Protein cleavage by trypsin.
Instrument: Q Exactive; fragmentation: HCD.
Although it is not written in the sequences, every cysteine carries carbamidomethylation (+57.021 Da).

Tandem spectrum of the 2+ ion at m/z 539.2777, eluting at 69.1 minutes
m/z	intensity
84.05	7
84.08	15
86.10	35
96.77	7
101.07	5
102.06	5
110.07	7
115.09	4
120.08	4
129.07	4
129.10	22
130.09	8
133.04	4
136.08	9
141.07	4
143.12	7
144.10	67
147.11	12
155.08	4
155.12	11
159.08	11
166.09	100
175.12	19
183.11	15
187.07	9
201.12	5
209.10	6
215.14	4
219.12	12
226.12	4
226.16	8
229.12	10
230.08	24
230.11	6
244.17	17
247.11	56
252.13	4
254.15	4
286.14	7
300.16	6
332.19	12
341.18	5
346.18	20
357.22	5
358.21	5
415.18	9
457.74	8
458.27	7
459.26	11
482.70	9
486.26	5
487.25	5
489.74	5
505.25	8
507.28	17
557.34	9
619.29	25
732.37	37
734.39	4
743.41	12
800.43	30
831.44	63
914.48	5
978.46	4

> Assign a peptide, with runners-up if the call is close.
VM[+15.9949]VICTNPK [firm]

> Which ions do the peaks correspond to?
y7 = 831.44, b2 = 247.11, y6 = 732.37, immonium L/I = 86.10, y1-H2O = 129.10, b3 = 346.18, y2 = 244.17, p-CH4SO²⁺ = 507.28, immonium K-NH3 = 84.08, b2-CH4SO = 183.11, y1 = 147.11, a2 = 219.12, b4 = 459.26, y1-NH3 = 130.09, y8-CH4SO²⁺ = 457.74, y2-H2O = 226.16, y8²⁺ = 489.74, y3 = 358.21, y8-CH4SO = 914.48, y3-NH3 = 341.18, immonium C(cam) = 133.04

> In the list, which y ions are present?
y1, y2, y3, y6, y7 and y8.

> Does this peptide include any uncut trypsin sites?
No missed sites.

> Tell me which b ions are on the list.
b2, b3 and b4.